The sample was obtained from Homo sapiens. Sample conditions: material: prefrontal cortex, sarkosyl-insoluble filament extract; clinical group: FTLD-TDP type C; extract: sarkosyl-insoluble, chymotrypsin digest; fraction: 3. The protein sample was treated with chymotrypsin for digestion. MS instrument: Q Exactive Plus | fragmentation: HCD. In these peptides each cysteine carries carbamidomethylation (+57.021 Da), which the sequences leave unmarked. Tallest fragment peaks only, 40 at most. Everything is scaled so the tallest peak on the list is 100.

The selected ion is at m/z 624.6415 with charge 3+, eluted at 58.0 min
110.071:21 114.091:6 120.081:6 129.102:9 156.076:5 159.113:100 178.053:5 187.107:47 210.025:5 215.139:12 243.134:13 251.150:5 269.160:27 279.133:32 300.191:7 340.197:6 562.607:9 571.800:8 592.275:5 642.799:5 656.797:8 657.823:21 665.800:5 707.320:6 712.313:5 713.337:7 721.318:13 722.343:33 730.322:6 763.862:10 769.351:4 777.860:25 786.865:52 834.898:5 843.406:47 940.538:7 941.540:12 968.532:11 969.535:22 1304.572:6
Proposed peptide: SVIEEGDCKRINMAHL
Match probability: 90%
Modified residues: only the fixed ones
Formula: C77H130N24O26S2
Error: -0.2 ppm
Backbone bonds with an ion: 7 of 15
Protein match: Glycogen phosphorylase, brain form (PYGB, P11216)
Position in protein: 430-445
Measured neutral mass: 1870.903 Da
Termini: one end was not made by the enzyme
What each peak is: 110.071 Imm-H, 114.091 y1-H2O, 159.113 a2, 187.107 b2, 215.139 internal-IE-CO, 243.134 internal-IE, 251.150 y2-H2O, 269.160 y2, 300.191 b3, 340.197 y3, 562.607 y14³⁺, 571.800 y9²⁺, 657.823 y11²⁺, 712.313 b7-H2O, 713.337 y12-H2O²⁺, 722.343 y12²⁺, 730.322 b7, 777.860 y13-H2O²⁺, 786.865 y13²⁺, 834.898 y14-NH3²⁺, 843.406 y14²⁺